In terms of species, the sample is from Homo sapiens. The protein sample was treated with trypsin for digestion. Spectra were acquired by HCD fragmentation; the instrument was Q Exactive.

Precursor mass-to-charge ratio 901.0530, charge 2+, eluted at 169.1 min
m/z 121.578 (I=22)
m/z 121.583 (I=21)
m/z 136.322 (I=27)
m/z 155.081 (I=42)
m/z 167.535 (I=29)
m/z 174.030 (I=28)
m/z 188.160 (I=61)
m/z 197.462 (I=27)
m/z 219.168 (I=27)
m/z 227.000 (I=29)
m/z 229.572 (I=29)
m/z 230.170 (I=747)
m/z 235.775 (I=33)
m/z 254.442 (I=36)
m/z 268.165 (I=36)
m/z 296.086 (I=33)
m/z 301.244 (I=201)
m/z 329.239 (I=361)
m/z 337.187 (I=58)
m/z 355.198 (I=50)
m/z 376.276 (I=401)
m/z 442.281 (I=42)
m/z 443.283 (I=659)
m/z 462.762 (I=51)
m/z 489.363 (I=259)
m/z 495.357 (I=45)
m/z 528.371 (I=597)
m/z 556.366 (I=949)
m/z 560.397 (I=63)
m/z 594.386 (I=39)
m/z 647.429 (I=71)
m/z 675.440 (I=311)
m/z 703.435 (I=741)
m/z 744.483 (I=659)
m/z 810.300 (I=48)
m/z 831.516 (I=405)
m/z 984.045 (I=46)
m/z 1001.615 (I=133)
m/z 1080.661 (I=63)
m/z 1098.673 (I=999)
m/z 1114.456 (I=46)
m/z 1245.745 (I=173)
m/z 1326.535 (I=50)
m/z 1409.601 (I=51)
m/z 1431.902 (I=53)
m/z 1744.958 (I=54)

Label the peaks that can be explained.
y1 +K(+229.16) 376.276 | y2 +L 489.363 | y3 +A 560.397 | y4 +S 647.429 | y5 +P 744.483 | y6 +S 831.516 | y8 +GL 1001.615 | y9 +P 1098.673 | y10 +F 1245.745 | b1 +(+229.16)-V 329.239 | b2 +N 443.283 | b3 +L 556.366 | b4 +F 703.435 | y9-18 1080.661 | a1 301.244 | a3 528.371 | a4 675.440 | internal PG 155.081 | internal PGL 268.165 | internal PGLS 355.198 | tag ion 230.170

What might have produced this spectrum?
(+229.16)-VNLFPGLSPSALK(+229.16) (confident, 99%)

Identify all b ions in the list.
b1, b2, b3 and b4.

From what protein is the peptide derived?
182 kDa tankyrase-1-binding protein (TNKS1BP1, Q9C0C2), residues 1645 to 1657.

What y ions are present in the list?
y1, y2, y3, y4, y5, y6, y8, y9 and y10.